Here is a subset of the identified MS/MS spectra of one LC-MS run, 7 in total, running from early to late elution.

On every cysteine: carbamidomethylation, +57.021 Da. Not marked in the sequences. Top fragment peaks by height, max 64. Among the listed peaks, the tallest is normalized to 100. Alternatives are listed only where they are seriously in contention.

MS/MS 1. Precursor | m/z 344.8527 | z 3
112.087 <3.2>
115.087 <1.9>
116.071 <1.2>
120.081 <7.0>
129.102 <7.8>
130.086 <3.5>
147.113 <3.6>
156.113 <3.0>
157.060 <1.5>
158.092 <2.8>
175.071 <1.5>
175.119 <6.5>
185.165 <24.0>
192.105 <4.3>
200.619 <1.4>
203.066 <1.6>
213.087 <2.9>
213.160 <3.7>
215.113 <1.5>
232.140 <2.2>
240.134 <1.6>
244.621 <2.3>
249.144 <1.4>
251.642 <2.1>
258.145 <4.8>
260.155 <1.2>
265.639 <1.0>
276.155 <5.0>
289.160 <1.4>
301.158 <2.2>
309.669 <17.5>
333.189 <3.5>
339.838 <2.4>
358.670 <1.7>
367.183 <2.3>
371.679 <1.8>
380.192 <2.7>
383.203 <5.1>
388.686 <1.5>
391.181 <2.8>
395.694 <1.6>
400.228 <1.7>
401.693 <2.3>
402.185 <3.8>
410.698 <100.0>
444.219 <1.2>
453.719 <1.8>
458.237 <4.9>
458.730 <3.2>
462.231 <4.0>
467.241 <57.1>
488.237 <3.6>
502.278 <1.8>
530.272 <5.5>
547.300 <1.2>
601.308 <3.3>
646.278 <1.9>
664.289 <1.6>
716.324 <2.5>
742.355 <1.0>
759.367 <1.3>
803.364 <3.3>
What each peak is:
112.087 imm R-NH3
158.092 y1-NH3
175.071 int(SD-CO)
175.119 y1
185.165 a2
203.066 int(SD)
213.160 b2
215.113 y2-NH3
232.140 y2
301.158 y5-NH3^2+
309.669 y5^2+
333.189 y3
358.670 y6-NH3^2+
367.183 y6^2+
401.693 y7-H2O^2+
402.185 y7-NH3^2+
410.698 y7^2+
444.219 y4-H2O
458.237 y8-H2O^2+
458.730 y8-NH3^2+
462.231 y4
467.241 y8^2+
601.308 y5-NH3
803.364 y7-NH3
Best match: VISDRETGR
Chance of being right: 99%
Explained intensity: 72%; Neutral mass: 1031.536 Da
Looks chimeric with: KRDFPDEK (3+, m/z 345.51): y1 147.113, y2 276.155, y3 391.181, b3 400.228, y4 488.237, b4 547.300

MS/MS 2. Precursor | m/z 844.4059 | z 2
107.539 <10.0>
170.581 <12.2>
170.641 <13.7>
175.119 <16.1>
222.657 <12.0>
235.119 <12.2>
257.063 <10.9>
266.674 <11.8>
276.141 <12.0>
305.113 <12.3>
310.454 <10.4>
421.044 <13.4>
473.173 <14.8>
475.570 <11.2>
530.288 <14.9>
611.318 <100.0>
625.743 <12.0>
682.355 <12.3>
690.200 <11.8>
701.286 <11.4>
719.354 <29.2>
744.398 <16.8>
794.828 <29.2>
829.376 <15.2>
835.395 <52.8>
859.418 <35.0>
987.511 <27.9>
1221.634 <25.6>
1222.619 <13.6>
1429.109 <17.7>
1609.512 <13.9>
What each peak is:
175.119 y1
235.119 int(PH)
611.318 y11^2+
701.286 b6
719.354 y13^2+
744.398 y7
829.376 b7
835.395 precursor-H2O^2+
859.418 y8
987.511 y9
1221.634 y11
Best match: YSSEPHKDEANAAIR
Chance of being right: 90%
Explained intensity: 56%; Neutral mass: 1686.797 Da

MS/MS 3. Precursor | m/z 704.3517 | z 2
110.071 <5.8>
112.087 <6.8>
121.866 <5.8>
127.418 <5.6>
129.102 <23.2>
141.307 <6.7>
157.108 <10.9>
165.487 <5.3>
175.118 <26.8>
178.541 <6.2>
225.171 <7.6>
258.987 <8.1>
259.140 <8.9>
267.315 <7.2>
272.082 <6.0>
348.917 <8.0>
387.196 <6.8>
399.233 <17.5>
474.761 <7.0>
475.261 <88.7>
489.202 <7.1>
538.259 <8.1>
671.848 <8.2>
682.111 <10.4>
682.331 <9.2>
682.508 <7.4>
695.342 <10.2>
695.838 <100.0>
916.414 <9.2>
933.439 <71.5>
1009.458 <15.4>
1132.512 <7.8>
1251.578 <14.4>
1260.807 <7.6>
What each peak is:
112.087 imm R-NH3
157.108 y1-H2O
175.118 y1
259.140 y2-NH3
387.196 y3-NH3
399.233 b3
475.261 y4
695.342 precursor-H2O^2+
695.838 precursor-NH3^2+
916.414 b8-NH3
933.439 b8
1009.458 y9
1132.512 b10
1251.578 y11
Best match: RLEGAYQDAQTR
Chance of being right: 90%
Explained intensity: 71%; Neutral mass: 1406.689 Da

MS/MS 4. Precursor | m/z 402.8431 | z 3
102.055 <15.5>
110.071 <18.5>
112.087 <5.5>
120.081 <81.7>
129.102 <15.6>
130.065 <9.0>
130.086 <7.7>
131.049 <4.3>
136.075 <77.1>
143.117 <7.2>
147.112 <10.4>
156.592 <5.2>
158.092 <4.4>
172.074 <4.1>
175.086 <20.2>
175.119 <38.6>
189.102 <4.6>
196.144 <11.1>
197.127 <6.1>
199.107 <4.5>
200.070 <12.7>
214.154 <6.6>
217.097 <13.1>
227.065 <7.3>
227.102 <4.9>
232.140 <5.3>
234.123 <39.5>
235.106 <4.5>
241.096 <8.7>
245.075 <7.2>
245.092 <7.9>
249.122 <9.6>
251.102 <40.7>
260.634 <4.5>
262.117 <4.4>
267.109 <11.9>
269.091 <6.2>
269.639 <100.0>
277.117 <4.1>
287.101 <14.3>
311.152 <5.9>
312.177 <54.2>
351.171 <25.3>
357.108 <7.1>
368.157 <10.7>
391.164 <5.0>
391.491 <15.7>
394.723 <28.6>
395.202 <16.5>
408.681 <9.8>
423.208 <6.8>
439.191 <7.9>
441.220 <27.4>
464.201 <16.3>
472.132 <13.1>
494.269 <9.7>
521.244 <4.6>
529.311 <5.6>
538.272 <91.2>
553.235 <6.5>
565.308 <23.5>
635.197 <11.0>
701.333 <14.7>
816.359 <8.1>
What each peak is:
102.055 imm E
110.071 imm H
112.087 imm R-NH3
120.081 imm F
136.075 imm Y
156.592 y2^2+
158.092 y1-NH3
175.119 y1
199.107 int(PE-CO)
227.065 int(ED-H2O)
227.102 int(PE)
234.123 a2
245.075 int(ED)
245.092 b2-NH3
249.122 int(FE-CO)
260.634 y4-H2O^2+
262.117 b2
267.109 int(EH)
269.639 y4^2+
277.117 int(FE)
312.177 y2
351.171 y5^2+
391.164 b3
408.681 y6^2+
423.208 y3-H2O
441.220 y3
464.201 y7-H2O^2+
521.244 y4-NH3
538.272 y4
701.333 y5
816.359 y6
Best match: NFEDYPEHR
Chance of being right: 99%
Explained intensity: 66%; Neutral mass: 1205.507 Da

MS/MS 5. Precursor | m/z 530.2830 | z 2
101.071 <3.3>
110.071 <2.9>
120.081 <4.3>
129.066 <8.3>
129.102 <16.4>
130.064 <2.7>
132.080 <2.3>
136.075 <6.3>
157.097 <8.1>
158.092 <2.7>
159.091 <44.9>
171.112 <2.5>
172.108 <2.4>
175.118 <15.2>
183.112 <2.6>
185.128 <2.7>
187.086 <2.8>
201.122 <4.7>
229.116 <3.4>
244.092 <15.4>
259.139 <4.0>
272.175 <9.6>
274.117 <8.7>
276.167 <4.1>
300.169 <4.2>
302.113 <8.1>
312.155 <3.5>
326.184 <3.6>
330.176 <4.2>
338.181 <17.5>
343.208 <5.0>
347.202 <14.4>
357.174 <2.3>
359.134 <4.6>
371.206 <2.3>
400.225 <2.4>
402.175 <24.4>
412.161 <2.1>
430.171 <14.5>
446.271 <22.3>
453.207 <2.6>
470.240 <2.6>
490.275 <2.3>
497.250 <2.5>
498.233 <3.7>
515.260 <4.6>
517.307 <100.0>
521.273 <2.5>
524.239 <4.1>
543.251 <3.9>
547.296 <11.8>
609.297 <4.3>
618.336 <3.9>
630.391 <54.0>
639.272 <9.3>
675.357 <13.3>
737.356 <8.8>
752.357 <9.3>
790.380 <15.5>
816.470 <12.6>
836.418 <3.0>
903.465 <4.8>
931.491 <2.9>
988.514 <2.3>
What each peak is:
101.071 a2
129.066 b2
158.092 y1-NH3
159.091 imm W
171.112 int(AV)
175.118 y1
185.128 int(IA)
244.092 b3
259.139 y2-NH3
272.175 int(WI-CO)
274.117 int(DW-CO)
276.167 y2
300.169 int(WI)
302.113 int(DW)
330.176 y3-NH3
347.202 y3
359.134 int(GDW)
371.206 int(WIA)
400.225 y7-NH3^2+
402.175 a4
412.161 b4-H2O
430.171 b4
446.271 y4
515.260 a5
517.307 y5
521.273 precursor-H2O^2+
543.251 b5
630.391 y6
816.470 y7
931.491 y8
988.514 y9
Best match: AGDWIAVATR
Chance of being right: 99%
Explained intensity: 68%; Neutral mass: 1058.551 Da

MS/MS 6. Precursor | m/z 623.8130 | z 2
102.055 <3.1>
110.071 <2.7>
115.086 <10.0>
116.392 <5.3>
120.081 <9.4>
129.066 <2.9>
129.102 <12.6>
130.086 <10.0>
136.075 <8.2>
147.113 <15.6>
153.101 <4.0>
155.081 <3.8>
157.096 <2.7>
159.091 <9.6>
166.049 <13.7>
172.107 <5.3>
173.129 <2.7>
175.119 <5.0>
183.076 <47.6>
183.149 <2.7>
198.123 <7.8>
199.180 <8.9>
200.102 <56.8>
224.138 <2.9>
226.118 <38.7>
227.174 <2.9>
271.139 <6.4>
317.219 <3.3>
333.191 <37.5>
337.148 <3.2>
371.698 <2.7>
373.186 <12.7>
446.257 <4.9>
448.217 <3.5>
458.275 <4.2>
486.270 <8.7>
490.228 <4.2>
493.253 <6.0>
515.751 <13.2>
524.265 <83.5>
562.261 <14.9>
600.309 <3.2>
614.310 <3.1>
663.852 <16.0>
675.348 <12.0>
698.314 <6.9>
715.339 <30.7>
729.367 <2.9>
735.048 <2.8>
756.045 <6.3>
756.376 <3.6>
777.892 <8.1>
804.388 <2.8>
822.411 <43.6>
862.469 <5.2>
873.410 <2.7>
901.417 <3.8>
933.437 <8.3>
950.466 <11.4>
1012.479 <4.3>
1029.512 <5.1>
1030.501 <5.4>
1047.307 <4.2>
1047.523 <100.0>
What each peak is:
120.081 imm F
129.102 y1-H2O
130.086 y1-NH3
147.113 y1
159.091 imm W
172.107 a2
183.076 b2-NH3
198.123 int(QP-CO)
200.102 b2
226.118 int(QP)
333.191 y2
373.186 int(PQF)
448.217 y3
486.270 int(PQFL)
490.228 int(FLND)
515.751 y8-NH3^2+
524.265 y8^2+
562.261 y4
600.309 int(PQFLN)
675.348 y5
715.339 int(PQFLND)
822.411 y6
933.437 y7-NH3
950.466 y7
1029.512 y8-H2O
1030.501 y8-NH3
1047.523 y8
Best match: AQPQFLNDWK
Chance of being right: 99%
Explained intensity: 77%; Source protein: magnesium-protoporphyrin IX monomethyl ester (oxidative) cyclase (AXG93_3884s1390, A0A176WAM2); Neutral mass: 1245.611 Da

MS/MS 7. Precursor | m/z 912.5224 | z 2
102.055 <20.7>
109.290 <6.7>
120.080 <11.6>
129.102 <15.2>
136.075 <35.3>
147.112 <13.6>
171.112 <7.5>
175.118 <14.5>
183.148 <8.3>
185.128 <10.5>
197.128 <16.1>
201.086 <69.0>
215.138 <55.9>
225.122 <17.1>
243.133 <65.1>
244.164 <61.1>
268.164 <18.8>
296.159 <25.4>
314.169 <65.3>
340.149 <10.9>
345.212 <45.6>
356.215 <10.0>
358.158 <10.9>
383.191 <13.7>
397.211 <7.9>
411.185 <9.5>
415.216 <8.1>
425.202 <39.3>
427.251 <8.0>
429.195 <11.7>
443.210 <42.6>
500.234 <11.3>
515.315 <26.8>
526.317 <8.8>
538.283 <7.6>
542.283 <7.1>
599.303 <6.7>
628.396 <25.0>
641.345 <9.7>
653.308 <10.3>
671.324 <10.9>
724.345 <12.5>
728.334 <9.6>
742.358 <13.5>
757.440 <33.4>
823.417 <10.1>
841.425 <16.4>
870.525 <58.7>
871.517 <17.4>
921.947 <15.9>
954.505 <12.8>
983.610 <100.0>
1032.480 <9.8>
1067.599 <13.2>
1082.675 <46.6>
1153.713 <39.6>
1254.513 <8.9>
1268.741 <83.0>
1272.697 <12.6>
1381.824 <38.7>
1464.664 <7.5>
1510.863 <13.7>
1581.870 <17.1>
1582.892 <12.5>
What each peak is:
102.055 a1
129.102 y1-H2O
147.112 y1
171.112 int(AV)
185.128 int(LA)
201.086 int(AE)
215.138 a2
225.122 b2-H2O
243.133 b2
244.164 y2
296.159 b3-H2O
314.169 b3
340.149 int(ELD-H2O)
345.212 y3
356.215 int(LLE)
358.158 int(ELD)
415.216 a4
425.202 b4-H2O
427.251 y8-NH3^2+
429.195 int(AELD)
443.210 b4
515.315 y5
538.283 b5-H2O
628.396 y6
653.308 b6-H2O
671.324 b6
724.345 b7-H2O
742.358 b7
757.440 y7
823.417 b8-H2O
841.425 b8
870.525 y8
954.505 b9
983.610 y9
1067.599 b10
1082.675 y10
1153.713 y11
1268.741 y12
1381.824 y13
1510.863 y14
Best match: ELAELDAVLLELGLTPK
Chance of being right: 99%
Explained intensity: 80%; Source protein: Uncharacterized protein (AXG93_2508s1210, A0A176WDG1); Neutral mass: 1823.030 Da

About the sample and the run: The sample was taken from Marchantia polymorpha. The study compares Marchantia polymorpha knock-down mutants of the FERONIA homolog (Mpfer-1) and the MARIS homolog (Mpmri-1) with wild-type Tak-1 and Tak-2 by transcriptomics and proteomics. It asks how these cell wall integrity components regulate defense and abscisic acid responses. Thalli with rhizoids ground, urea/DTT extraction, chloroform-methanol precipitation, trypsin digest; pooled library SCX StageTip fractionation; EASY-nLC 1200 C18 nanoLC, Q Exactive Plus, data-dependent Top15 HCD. Conditions of this sample: run type: fraction series; material: thallus with rhizoids; pooled conditions: Tak-1, Tak-2, Mpfer-1, Mpmri-1; extract: strong cation exchange fractionation; fraction: SCX fraction 8. The proteins were cleaved with trypsin. Acquisition: HCD on Q Exactive Plus.